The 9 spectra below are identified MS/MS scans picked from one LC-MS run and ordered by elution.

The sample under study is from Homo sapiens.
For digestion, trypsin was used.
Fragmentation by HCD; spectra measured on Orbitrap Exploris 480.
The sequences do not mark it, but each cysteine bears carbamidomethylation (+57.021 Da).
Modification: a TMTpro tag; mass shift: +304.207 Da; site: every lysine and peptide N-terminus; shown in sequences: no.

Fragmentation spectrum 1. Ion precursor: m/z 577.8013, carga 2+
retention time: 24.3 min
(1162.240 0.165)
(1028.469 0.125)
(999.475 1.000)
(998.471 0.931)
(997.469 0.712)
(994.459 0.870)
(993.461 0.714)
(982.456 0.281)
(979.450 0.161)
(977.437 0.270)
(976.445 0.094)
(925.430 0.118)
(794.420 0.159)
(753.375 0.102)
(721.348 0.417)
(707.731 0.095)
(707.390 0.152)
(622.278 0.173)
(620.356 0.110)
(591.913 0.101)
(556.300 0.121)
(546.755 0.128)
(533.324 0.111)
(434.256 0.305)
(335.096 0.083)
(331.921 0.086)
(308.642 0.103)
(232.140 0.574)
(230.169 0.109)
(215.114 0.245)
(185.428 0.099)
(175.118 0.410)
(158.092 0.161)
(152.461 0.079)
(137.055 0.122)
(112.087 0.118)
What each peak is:
175.118	y1
232.140	y2
622.278	y6
721.348	y7
434.256	b1
533.324	b2
620.356	b3
707.390	b4
794.420	b5
158.092	y1-NH3
215.114	y2-NH3
112.087	immonium R-NH3
Top hit: EVSSSEGR
Assignment confidence: secure
Alternatives: none
Mass error: -1.7 ppm
Share of listed intensity explained: 31%
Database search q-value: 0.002

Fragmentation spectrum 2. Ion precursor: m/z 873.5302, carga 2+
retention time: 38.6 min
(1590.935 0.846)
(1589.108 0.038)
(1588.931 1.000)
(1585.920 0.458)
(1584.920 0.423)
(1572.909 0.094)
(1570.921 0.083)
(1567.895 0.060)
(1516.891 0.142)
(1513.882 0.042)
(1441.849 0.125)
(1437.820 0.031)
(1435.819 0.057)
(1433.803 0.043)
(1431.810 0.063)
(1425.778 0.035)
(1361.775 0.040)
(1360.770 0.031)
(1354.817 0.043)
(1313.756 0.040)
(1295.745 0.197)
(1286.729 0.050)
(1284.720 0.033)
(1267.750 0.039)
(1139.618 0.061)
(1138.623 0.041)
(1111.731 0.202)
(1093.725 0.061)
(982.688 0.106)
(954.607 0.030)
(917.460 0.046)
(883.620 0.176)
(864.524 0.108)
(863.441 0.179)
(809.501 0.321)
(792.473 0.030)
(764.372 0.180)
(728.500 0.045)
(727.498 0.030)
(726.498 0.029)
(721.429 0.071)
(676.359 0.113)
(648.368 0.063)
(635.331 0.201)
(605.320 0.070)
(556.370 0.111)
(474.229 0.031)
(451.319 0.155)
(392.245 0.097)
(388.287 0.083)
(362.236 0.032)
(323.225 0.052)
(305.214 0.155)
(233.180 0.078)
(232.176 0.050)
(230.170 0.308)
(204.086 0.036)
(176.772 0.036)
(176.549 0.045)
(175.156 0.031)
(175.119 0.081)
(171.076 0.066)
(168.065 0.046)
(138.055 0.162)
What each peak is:
451.319	y1
883.620	y2
982.688	y3
1111.731	y4
556.370	y4^2
1354.817	y6
392.245	b1
635.331	b3
764.372	b4
863.441	b5
1295.745	b6
1093.725	y4-H2O
1267.750	a6
864.524	precursor-H2O^2
305.214	cleaved tag
Top hit: SQDEVKK
Assignment confidence: probable
Alternatives: none
Mass error: -2.7 ppm
Share of listed intensity explained: 26%
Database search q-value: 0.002

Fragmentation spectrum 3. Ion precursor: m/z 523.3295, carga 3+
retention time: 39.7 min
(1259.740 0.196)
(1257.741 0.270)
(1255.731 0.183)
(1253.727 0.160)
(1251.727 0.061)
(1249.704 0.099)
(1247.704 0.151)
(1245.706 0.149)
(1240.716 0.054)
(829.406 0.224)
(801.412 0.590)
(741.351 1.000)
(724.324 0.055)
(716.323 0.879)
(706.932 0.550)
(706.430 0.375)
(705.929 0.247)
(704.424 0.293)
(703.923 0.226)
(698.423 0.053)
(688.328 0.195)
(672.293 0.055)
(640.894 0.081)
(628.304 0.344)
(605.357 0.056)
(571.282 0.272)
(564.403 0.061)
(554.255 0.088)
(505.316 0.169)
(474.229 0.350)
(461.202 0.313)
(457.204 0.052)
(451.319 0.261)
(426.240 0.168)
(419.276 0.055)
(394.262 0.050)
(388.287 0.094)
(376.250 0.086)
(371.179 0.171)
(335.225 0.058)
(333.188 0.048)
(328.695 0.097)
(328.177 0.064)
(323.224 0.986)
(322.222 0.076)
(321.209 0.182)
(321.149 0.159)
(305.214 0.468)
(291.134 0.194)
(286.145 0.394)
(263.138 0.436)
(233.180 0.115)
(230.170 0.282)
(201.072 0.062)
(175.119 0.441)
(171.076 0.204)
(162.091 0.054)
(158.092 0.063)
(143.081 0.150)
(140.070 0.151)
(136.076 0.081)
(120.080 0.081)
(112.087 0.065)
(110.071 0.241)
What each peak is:
175.119	y1
376.250	b1
605.357	b3
704.424	b4
640.894	b7^2
158.092	y1-NH3
112.087	immonium R-NH3
305.214	cleaved tag
Top hit: ATQVSKGIR
Assignment confidence: probable
Alternatives: none
Mass error: -2.3 ppm
Share of listed intensity explained: 11%
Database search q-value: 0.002

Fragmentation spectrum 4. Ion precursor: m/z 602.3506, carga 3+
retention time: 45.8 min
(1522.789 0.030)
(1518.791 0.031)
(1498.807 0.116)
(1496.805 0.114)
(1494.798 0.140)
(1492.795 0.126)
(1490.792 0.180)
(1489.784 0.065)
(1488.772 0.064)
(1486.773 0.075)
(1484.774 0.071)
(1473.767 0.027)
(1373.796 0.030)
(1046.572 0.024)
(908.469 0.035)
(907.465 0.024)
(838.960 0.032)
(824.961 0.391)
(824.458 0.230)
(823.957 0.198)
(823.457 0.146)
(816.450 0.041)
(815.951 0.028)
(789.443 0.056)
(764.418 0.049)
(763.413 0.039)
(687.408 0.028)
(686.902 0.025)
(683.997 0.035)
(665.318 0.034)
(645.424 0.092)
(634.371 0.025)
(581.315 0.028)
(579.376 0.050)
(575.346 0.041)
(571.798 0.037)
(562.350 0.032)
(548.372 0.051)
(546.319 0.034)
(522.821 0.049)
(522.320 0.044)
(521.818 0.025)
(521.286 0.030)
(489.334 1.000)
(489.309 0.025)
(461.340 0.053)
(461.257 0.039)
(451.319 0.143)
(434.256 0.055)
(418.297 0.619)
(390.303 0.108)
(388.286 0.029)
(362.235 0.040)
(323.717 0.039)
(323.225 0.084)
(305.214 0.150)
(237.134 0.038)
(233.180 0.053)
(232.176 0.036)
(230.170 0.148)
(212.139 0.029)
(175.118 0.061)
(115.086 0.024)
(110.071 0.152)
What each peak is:
451.319	y1
548.372	y2
645.424	y3
521.818	y7^2
434.256	b1
521.286	b2
634.371	b3
763.413	b4
907.465	b6
305.214	cleaved tag
Top hit: ESLEGSPRPPK
Assignment confidence: probable
Alternatives: none
Mass error: -2.2 ppm
Share of listed intensity explained: 11%
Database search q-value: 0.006

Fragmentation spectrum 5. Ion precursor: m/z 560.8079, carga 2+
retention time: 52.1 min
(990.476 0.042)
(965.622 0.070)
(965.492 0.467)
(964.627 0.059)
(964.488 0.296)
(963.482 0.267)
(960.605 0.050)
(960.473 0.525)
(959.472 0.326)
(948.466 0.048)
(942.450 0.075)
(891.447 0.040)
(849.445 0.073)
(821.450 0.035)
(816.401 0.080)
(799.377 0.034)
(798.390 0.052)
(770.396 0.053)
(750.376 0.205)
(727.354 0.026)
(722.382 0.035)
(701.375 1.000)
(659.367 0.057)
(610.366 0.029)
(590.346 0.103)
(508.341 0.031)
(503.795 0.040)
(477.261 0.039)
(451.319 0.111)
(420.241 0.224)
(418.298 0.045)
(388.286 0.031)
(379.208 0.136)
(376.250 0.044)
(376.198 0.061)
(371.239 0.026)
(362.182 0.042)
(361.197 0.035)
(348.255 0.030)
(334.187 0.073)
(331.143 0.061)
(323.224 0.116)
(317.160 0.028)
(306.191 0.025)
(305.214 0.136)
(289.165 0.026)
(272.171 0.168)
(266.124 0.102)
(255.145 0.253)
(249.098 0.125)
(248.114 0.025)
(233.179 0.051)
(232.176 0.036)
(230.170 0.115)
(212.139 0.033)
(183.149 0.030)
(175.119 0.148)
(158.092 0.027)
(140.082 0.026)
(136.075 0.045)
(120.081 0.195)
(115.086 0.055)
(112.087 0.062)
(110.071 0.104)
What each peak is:
175.119	y1
272.171	y2
371.239	y3
701.375	y6
420.241	b1
477.261	b2
590.346	b3
750.376	b4
849.445	b5
158.092	y1-NH3
255.145	y2-NH3
722.382	a4
821.450	a5
331.143	internal-GLC
112.087	immonium R-NH3
305.214	cleaved tag
Top hit: DGLCVPR
Assignment confidence: secure
Alternatives: none
Mass error: -1.7 ppm
Share of listed intensity explained: 37%
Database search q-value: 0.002

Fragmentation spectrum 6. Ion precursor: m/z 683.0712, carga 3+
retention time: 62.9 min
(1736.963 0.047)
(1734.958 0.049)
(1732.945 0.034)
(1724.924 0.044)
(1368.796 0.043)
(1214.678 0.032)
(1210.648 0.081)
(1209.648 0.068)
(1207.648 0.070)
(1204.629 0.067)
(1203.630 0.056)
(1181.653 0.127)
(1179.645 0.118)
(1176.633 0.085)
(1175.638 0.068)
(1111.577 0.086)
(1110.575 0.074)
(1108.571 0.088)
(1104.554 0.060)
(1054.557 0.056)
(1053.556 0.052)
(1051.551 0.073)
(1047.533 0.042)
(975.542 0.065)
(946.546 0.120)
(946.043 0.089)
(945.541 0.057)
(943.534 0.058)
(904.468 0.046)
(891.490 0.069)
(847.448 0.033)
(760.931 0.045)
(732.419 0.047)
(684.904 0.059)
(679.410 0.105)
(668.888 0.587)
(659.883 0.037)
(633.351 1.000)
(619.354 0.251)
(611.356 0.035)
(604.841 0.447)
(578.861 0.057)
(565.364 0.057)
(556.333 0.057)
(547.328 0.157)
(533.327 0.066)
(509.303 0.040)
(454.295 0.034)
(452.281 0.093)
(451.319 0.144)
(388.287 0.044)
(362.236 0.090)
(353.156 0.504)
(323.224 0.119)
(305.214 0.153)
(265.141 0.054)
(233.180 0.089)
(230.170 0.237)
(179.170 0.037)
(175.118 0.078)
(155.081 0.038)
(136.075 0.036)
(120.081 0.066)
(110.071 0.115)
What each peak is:
451.319	y1
578.861	y5^2
1368.796	y7
684.904	y7^2
452.281	b1
565.364	b2
679.410	b3
891.490	b5
120.081	immonium F
305.214	cleaved tag
Top hit: FLNPDGSEKK
Assignment confidence: probable
Alternatives: none
Mass error: -0.7 ppm
Share of listed intensity explained: 12%
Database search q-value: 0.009

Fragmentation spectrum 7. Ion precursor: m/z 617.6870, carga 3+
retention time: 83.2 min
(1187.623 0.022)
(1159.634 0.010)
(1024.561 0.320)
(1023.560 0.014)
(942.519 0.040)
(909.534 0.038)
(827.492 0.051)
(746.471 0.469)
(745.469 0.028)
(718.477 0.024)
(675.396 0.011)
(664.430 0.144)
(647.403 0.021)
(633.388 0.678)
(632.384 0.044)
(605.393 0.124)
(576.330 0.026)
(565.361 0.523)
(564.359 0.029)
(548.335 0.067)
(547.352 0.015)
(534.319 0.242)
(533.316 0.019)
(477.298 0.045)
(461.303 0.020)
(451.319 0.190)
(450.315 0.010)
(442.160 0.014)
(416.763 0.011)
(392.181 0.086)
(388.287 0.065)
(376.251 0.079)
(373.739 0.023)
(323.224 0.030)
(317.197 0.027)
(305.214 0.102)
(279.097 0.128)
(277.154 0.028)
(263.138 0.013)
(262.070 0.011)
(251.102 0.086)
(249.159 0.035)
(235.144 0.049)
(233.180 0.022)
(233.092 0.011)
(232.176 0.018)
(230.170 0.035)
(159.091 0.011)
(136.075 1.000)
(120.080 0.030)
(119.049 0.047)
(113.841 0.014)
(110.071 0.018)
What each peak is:
451.319	y1
565.361	y2
664.430	y3
827.492	y4
942.519	y5
376.251	b1
477.298	b2
534.319	b3
633.388	b4
746.471	b5
909.534	b6
1024.561	b7
1187.623	b8
547.352	y2-H2O
548.335	y2-NH3
647.403	y3-NH3
605.393	a4
718.477	a5
1159.634	a8
235.144	internal-YV-CO
249.159	internal-LY-CO
251.102	internal-YD-CO
263.138	internal-YV
277.154	internal-LY
279.097	internal-YD
392.181	internal-LYD
442.160	internal-YDY
136.075	immonium Y
305.214	cleaved tag
Top hit: ATGVLYDYVNK
Assignment confidence: secure
Alternatives: none
Mass error: -2.3 ppm
Share of listed intensity explained: 89%
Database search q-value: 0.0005

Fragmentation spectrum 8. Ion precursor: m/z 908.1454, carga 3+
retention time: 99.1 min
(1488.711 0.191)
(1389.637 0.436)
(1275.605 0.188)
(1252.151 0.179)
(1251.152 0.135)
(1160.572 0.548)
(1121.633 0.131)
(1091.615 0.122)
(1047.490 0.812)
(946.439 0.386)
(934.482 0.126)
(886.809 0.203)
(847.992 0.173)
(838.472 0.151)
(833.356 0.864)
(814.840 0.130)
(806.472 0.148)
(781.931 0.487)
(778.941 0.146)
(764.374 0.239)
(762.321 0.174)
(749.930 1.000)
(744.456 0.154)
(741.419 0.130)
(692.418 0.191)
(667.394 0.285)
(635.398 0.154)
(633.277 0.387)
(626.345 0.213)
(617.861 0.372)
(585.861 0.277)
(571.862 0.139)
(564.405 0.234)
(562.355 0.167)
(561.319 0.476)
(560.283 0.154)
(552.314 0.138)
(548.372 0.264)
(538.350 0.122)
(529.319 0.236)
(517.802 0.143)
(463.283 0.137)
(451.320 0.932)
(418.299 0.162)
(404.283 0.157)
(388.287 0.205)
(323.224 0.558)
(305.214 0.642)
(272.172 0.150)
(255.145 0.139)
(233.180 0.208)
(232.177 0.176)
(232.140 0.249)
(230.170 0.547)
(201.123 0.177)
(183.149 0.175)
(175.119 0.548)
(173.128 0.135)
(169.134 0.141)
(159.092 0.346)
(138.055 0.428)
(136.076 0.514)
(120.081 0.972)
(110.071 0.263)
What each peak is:
175.119	y1
272.172	y2
633.277	y5
762.321	y6
833.356	y7
946.439	y8
1047.490	y9
1160.572	y10
1275.605	y11
1389.637	y12
1488.711	y13
517.802	b6^2
1121.633	b7
561.319	b7^2
617.861	b8^2
667.394	b9^2
781.931	b11^2
838.472	b12^2
255.145	y2-NH3
552.314	b7-H2O^2
886.809	precursor-CH4SO^3
305.214	cleaved tag
Top hit: M(ox)RDVVLSIVNDLTIAESNCPR
Assignment confidence: secure
Alternatives: none
Mass error: +1.1 ppm
Share of listed intensity explained: 41%
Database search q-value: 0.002

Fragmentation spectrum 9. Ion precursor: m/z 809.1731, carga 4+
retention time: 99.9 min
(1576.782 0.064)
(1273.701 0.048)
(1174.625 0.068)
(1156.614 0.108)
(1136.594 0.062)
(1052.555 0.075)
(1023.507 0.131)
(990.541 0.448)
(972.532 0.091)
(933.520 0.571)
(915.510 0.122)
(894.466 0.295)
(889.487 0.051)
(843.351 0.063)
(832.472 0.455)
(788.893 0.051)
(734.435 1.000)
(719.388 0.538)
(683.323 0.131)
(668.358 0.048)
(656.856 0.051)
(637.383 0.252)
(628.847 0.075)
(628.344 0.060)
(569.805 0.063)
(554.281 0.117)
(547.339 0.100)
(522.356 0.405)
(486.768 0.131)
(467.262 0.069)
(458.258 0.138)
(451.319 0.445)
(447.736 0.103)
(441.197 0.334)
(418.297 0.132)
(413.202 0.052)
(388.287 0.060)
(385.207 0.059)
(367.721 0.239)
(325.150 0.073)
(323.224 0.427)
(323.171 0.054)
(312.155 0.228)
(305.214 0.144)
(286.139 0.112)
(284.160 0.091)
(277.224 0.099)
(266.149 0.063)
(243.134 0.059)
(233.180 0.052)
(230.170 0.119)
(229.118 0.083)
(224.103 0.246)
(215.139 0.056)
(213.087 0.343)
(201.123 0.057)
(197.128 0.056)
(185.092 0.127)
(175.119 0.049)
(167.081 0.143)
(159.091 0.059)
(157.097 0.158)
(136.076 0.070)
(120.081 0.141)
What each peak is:
451.319	y1
522.356	y2
637.383	y3
734.435	y4
367.721	y4^2
894.466	y5
447.736	y5^2
1023.507	y6
1136.594	y7
1576.782	y11
788.893	y11^2
418.297	b1
547.339	b2
719.388	b4
832.472	b5
933.520	b6
990.541	b7
1174.625	b9
1273.701	b10
915.510	b6-H2O
972.532	b7-H2O
1156.614	b9-H2O
157.097	internal-VG
167.081	internal-PS-H2O
185.092	internal-PS
197.128	internal-VP
201.123	internal-DL-CO
213.087	internal-PD
215.139	internal-LT
229.118	internal-DL
243.134	internal-EL
266.149	internal-PSV-H2O
284.160	internal-PSV
286.139	internal-GDL
312.155	internal-VPD
385.207	internal-VGVE
441.197	internal-EVPD
554.281	internal-PDVEL
683.323	internal-PDVELE
305.214	cleaved tag
Top hit: LEGDLTGPSVGVEVPDVELECPDAK
Assignment confidence: secure
Alternatives: none
Mass error: -1.2 ppm
Share of listed intensity explained: 78%
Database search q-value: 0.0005